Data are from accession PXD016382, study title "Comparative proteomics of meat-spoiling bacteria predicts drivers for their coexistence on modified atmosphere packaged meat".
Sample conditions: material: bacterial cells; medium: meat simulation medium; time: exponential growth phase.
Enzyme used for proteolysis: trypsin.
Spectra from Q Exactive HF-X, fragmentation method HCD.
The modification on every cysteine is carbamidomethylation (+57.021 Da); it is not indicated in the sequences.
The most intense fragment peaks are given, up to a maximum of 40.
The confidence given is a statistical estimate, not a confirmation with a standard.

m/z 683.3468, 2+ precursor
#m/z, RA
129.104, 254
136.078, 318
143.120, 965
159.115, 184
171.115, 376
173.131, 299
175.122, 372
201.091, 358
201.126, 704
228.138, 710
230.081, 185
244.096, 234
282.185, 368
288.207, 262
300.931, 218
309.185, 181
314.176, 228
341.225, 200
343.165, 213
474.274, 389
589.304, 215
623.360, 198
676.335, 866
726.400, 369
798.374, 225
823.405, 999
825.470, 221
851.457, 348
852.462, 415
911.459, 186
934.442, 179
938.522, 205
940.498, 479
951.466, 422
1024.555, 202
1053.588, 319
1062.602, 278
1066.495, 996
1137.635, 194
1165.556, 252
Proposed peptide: LSVDQFSDGEIR
Est. probability: 0.99
Other candidates: none close
Calculated mass: 1364.6572 Da | Precursor mass error: +16.0 ppm | Matched intensity: 46% | Stretches of unproven order: L1-S2, G9-E10
Annotation: 823.405 is y7, 1066.495 is y9, 676.335 is y6, 201.126 is b2, 951.466 is y8, 474.274 is y4, 175.122 is y1, 282.185 is b3-H2O, 173.131 is a2, 288.207 is y2, 1165.556 is y10, 244.096 is int. DQ, 589.304 is y5, 343.165 is int. VDQ, 934.442 is y8-NH3
Probable second peptide in the scan: EAILDVSIDHVR, charge 2, m/z 683.88; its peaks: 201.091 is b2, 314.176 is b3, 726.400 is y6, 825.470 is y7, 940.498 is y8, 1053.588 is y9